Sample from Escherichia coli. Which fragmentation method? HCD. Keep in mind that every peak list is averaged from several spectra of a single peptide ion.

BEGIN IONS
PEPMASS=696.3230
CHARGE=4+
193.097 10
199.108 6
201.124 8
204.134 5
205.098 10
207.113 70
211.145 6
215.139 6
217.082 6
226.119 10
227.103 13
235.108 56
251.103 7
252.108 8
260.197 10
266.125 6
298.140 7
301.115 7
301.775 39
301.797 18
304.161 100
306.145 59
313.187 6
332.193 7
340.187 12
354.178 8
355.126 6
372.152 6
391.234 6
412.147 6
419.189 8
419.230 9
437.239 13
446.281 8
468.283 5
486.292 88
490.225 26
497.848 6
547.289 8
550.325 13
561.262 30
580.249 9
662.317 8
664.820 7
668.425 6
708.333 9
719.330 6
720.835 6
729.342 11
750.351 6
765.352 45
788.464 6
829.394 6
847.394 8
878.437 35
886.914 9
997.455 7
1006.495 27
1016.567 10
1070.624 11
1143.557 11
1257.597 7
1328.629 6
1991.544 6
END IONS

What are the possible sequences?
AYALQDQGYDTVEANHQLGFAADER
Estimated confidence: high, 99%
Lower-ranked matches: none in contention

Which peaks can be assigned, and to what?
* 304.161 = y2
* 207.113 = a2
* 306.145 = b3
* 235.108 = b2
* 765.352 = y7
* 878.437 = y8
* 561.262 = y5
* 1006.495 = y9
* 490.225 = y4
* 1143.557 = y10
* 729.342 = y13^2
* 205.098 = int. GF
* 419.230 = b4
* 708.333 = y6
* 886.914 = y16^2
* 252.108 = int. NH
* 662.317 = b6
* 847.394 = b8
* 419.189 = y3
* 547.289 = b5
* 201.124 = int. TV
* 1257.597 = y11
* 664.820 = y12^2
* 301.115 = int. DQG
* 372.152 = int. QDQ
* 266.125 = int. HQ
* 720.835 = y13-NH3^2
* 1328.629 = y12
* 313.187 = int. ALQ
* 829.394 = y15^2
* 391.234 = a4
* 217.082 = int. DT

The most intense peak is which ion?
The ion observed at m/z 304.161 is y2. It represents the last 2 residues (ER), charge 1+.

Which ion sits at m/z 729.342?
The peak at m/z 729.342 is assigned to y13^2, which represents the last 13 residues (EANHQLGFAADER), charge 2+.

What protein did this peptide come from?
GTP cyclohydrolase-2 (ribA, P0A7I7), residues 104 to 128.